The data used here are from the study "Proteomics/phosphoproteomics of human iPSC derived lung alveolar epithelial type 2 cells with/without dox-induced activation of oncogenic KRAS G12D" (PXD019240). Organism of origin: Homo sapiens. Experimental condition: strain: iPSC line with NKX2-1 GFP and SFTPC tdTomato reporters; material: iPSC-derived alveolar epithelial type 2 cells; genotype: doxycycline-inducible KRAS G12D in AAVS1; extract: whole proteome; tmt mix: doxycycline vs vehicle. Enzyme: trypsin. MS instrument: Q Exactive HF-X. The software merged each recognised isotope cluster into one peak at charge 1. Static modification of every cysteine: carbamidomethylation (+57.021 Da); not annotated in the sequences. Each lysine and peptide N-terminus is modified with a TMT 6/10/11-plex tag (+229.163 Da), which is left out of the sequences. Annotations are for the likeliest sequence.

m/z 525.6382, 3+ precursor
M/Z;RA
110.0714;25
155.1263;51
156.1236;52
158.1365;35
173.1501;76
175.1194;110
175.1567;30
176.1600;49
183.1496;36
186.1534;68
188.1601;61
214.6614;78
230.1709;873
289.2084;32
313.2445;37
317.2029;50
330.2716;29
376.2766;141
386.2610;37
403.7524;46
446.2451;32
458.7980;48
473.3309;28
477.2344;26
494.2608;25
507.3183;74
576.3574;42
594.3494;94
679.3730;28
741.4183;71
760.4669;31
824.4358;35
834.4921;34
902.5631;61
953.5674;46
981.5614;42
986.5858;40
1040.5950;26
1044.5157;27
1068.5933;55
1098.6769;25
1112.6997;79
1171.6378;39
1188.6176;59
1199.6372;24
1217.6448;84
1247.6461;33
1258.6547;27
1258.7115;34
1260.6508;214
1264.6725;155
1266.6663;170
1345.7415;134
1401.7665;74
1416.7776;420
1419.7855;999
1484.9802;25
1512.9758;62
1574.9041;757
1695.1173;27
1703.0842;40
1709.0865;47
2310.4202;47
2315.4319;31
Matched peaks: y1 = 376.2766, y2 = 507.3183, y3 = 594.3494, y4 = 741.4183, y5 = 1098.6769, y6 = 1258.7115, b1 = 317.2029, b2 = 477.2344, b3 = 834.4921, b4 = 981.5614, b5 = 1068.5933, b6 = 1199.6372, a1 = 289.2084, a4 = 953.5674, a5 = 1040.5950, a6 = 1171.6378, p = 1574.9041, intact tag = 230.1709
Candidates, best first:
  SCKFSMK [0.90]
Precursor error: -0.1 ppm
Intensity explained: 38%
Taxon: Homo sapiens
Precursor neutral mass: 1573.893 Da